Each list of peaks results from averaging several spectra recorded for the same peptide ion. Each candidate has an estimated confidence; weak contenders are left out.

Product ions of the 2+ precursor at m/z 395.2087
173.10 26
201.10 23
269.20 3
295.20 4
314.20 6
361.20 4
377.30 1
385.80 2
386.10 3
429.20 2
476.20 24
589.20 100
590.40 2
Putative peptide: SLLDADR
ID confidence: 0.95
Alternative assignments: none
Formula: C32H56N10O13
Theoretical neutral mass: 788.4028 Da
Intensity explained: 96%
Cleavages seen: 3 of 6
Protein match: Mitochondrial import inner membrane translocase subunit tim14 (pam18, Q9UT37)
Protein positions: 98-104
Fragment ions:
589.20 → y5
173.10 → a2
476.20 → y4
201.10 → b2
314.20 → b3
361.20 → y3
295.20 → y5^2
386.10 → p-H2O^2
429.20 → b4

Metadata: Sample source (organism): Schizosaccharomyces pombe. Fragmentation by CID. Fragment m/z values are accurate only to about 0.5.